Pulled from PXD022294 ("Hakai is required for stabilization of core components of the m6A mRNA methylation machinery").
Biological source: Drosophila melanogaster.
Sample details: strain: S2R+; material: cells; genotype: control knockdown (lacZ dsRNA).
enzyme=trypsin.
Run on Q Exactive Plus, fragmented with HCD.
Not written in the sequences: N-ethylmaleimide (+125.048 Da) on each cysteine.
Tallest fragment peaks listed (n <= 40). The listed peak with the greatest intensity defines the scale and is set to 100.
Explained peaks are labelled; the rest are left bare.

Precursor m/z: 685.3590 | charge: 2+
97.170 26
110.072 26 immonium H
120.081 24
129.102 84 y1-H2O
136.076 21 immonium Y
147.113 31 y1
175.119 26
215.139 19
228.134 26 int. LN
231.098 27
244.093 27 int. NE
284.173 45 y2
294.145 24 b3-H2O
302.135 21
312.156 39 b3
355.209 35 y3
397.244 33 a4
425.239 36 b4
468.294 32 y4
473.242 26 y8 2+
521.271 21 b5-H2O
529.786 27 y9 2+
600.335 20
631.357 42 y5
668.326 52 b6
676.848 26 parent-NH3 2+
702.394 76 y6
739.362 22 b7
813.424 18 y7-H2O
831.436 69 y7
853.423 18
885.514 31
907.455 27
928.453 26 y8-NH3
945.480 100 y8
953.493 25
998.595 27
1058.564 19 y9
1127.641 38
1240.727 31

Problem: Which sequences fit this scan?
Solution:
#1 [-17.0265]-QSILNEAYLAHK 0.99

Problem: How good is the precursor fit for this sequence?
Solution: Calculated m/z 685.3592 implies an error of -0.2 ppm.

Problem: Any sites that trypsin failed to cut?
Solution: No.

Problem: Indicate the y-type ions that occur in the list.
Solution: y1, y2, y3, y4, y5, y6, y7, y8 and y9.